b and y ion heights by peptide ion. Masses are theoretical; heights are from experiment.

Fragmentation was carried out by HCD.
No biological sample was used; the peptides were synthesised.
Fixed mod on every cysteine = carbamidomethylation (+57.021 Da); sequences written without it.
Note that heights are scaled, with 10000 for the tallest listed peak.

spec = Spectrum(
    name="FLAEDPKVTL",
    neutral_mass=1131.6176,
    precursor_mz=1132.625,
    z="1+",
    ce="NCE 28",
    peakList=[
    (261.160, 486, "b_2"),
    (557.366, 10000, "y_5"),
    (576.266, 1224, "b_5"),
    (672.393, 795, "y_6"),
    (801.414, 2075, "b_7"),
    (872.472, 1428, "y_8"),
    (900.483, 6899, "b_8"),
    (1001.530, 2507, "b_9")
]
)

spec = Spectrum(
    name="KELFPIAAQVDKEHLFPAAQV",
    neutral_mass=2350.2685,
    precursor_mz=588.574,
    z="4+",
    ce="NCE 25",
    peakList=[
    (118.086, 10000, "y_1"),
    (246.145, 1180, "y_2"),
    (258.145, 449, "b_2"),
    (308.179, 764, "b_5²⁺"),
    (371.229, 581, "b_3"),
    (400.239, 1182, "b_7²⁺"),
    (435.758, 1136, "b_8²⁺"),
    (485.272, 451, "y_5"),
    (499.787, 575, "b_9²⁺"),
    (518.297, 2954, "b_4"),
    (536.291, 1002, "b_14³⁺"),
    (549.321, 1293, "b_10²⁺"),
    (570.314, 507, "y_10²⁺"),
    (573.986, 534, "b_15³⁺"),
    (615.350, 551, "b_5"),
    (623.009, 2332, "b_16³⁺"),
    (679.039, 3770, "b_18³⁺"),
    (702.718, 2976, "b_19³⁺"),
    (728.434, 1830, "b_6"),
    (745.404, 1420, "b_20³⁺"),
    (745.424, 1420, "y_7"),
    (799.471, 2047, "b_7"),
    (803.933, 559, "b_14²⁺"),
    (860.475, 921, "b_15²⁺"),
    (870.508, 1176, "b_8"),
    (934.009, 2637, "b_16²⁺"),
    (998.567, 1133, "b_9")
]
)

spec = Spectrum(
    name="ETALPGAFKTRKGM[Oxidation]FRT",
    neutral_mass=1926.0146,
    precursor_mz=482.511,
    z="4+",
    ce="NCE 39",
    peakList=[
    (120.066, 1517, "y_1"),
    (231.098, 601, "b_2"),
    (276.167, 1038, "y_2"),
    (302.135, 178, "b_3"),
    (423.235, 756, "y_3"),
    (429.905, 661, "y_10³⁺"),
    (453.584, 584, "y_11³⁺"),
    (456.248, 292, "y_7²⁺"),
    (472.591, 1782, "y_12³⁺"),
    (504.942, 7969, "y_13³⁺"),
    (506.771, 1718, "y_8²⁺"),
    (570.819, 2435, "y_9²⁺"),
    (644.353, 3240, "y_10²⁺"),
    (650.872, 224, "b_12²⁺"),
    (679.872, 2734, "y_11²⁺"),
    (708.382, 10000, "y_12²⁺"),
    (755.387, 530, "y_6"),
    (756.909, 3203, "y_13²⁺")
]
)

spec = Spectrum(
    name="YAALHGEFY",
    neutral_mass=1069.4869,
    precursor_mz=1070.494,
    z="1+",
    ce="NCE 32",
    peakList=[
    (235.108, 2712, "b_2"),
    (306.145, 6069, "b_3"),
    (329.150, 993, "y_2"),
    (419.229, 811, "b_4"),
    (556.288, 6089, "b_5"),
    (613.309, 3894, "b_6"),
    (652.273, 10000, "y_5"),
    (742.352, 5850, "b_7"),
    (765.357, 1346, "y_6"),
    (836.394, 1018, "y_7"),
    (889.420, 2878, "b_8"),
    (907.431, 705, "y_8")
]
)

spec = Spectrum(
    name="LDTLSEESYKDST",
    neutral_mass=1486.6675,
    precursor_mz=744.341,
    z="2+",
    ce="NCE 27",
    peakList=[
    (120.066, 1075, "y_1"),
    (207.098, 982, "y_2"),
    (229.118, 5029, "b_2"),
    (322.124, 337, "y_3"),
    (330.166, 8613, "b_3"),
    (443.250, 1107, "b_4"),
    (450.219, 3701, "y_4"),
    (530.282, 895, "b_5"),
    (579.762, 177, "y_10²⁺"),
    (613.283, 1824, "y_5"),
    (630.286, 462, "y_11²⁺"),
    (641.296, 1411, "b_11²⁺"),
    (659.325, 534, "b_6"),
    (684.812, 983, "b_12²⁺"),
    (700.315, 3164, "y_6"),
    (788.367, 576, "b_7"),
    (829.357, 3130, "y_7"),
    (875.399, 353, "b_8"),
    (958.400, 3289, "y_8"),
    (1038.463, 196, "b_9"),
    (1045.432, 10000, "y_9"),
    (1158.516, 1987, "y_10"),
    (1166.558, 233, "b_10"),
    (1259.564, 2021, "y_11"),
    (1281.584, 1214, "b_11"),
    (1368.617, 501, "b_12"),
    (1374.591, 986, "y_12")
]
)

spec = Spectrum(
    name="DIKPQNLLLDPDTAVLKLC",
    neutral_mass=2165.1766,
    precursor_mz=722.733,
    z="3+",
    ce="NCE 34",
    peakList=[
    (179.048, 10000, "y_1"),
    (229.118, 3625, "b_2"),
    (292.133, 5850, "y_2"),
    (316.694, 248, "y_5²⁺"),
    (348.687, 3408, "b_6²⁺"),
    (357.213, 279, "b_3"),
    (402.736, 158, "y_7²⁺"),
    (405.229, 3721, "b_7²⁺"),
    (420.228, 9307, "y_3"),
    (461.771, 850, "b_8²⁺"),
    (508.776, 7964, "y_9²⁺"),
    (518.313, 145, "b_9²⁺"),
    (533.312, 7563, "y_4"),
    (575.827, 65, "b_10²⁺"),
    (582.325, 1552, "b_5"),
    (632.380, 4775, "y_5"),
    (696.367, 5659, "b_6"),
    (703.417, 2834, "y_6"),
    (732.391, 231, "b_13²⁺"),
    (767.909, 121, "b_14²⁺"),
    (804.465, 2244, "y_7"),
    (809.452, 5215, "b_7"),
    (919.492, 1394, "y_8"),
    (922.536, 4441, "b_8"),
    (1016.544, 3367, "y_9"),
    (1035.620, 1163, "b_9"),
    (1131.571, 887, "y_10"),
    (1150.647, 2959, "b_10"),
    (1244.656, 297, "y_11")
]
)

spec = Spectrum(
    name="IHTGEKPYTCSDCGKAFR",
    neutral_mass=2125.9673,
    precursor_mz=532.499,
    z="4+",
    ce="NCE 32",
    peakList=[
    (175.119, 1487, "y_1"),
    (251.150, 6460, "b_2"),
    (261.163, 482, "y_4²⁺"),
    (289.674, 296, "y_5²⁺"),
    (322.187, 1144, "y_2"),
    (352.198, 688, "b_3"),
    (369.689, 4424, "y_6²⁺"),
    (382.208, 193, "b_7²⁺"),
    (393.224, 3218, "y_3"),
    (409.219, 388, "b_4"),
    (427.203, 217, "y_7²⁺"),
    (470.719, 811, "y_8²⁺"),
    (487.880, 1959, "y_12³⁺"),
    (514.264, 373, "b_9²⁺"),
    (521.319, 712, "y_4"),
    (530.578, 945, "y_13³⁺"),
    (538.262, 656, "b_5"),
    (550.734, 1785, "y_9²⁺"),
    (578.341, 1075, "y_5"),
    (592.599, 1517, "y_15³⁺"),
    (601.258, 3638, "y_10²⁺"),
    (626.282, 10000, "y_16³⁺"),
    (671.968, 809, "y_17³⁺"),
    (682.790, 1804, "y_11²⁺"),
    (695.309, 459, "b_12²⁺"),
    (731.316, 5771, "y_12²⁺"),
    (738.372, 886, "y_6"),
    (795.364, 693, "y_13²⁺"),
    (853.398, 587, "y_7"),
    (888.396, 232, "y_15²⁺"),
    (940.431, 813, "y_8"),
    (1100.461, 455, "y_9"),
    (1201.509, 266, "y_10")
]
)

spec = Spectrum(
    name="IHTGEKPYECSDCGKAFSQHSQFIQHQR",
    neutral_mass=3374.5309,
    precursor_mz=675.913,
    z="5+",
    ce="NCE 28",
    peakList=[
    (175.119, 1378, "y_1"),
    (251.150, 10000, "b_2"),
    (303.178, 1255, "y_2"),
    (352.198, 1229, "b_3"),
    (394.204, 244, "y_9³⁺"),
    (440.236, 2196, "y_3"),
    (478.757, 241, "y_7²⁺"),
    (522.273, 1801, "y_8²⁺"),
    (538.262, 777, "b_5"),
    (568.295, 3494, "y_4"),
    (581.301, 318, "y_14³⁺"),
    (590.802, 1530, "y_9²⁺"),
    (600.308, 268, "y_15³⁺"),
    (608.277, 472, "b_10²⁺"),
    (651.793, 351, "b_11²⁺"),
    (666.357, 623, "b_6"),
    (681.379, 2188, "y_5"),
    (689.968, 327, "b_18³⁺"),
    (698.347, 774, "y_11²⁺"),
    (709.306, 1069, "b_12²⁺"),
    (721.005, 762, "y_18³⁺"),
    (771.882, 3271, "y_12²⁺"),
    (774.348, 1227, "y_19³⁺"),
    (778.341, 2250, "b_20³⁺"),
    (807.400, 4353, "y_13²⁺"),
    (817.362, 1656, "y_20³⁺"),
    (828.448, 3557, "y_6"),
    (871.448, 908, "y_14²⁺"),
    (871.717, 809, "y_21³⁺"),
    (881.880, 640, "b_15²⁺"),
    (899.060, 717, "b_23³⁺"),
    (899.958, 1011, "y_15²⁺"),
    (904.068, 2703, "y_22³⁺"),
    (956.506, 1873, "y_7"),
    (979.974, 495, "y_16²⁺"),
    (1037.487, 511, "y_17²⁺"),
    (1043.538, 2357, "y_8"),
    (1081.003, 519, "y_18²⁺"),
    (1180.597, 622, "y_9"),
    (1225.540, 352, "y_20²⁺")
]
)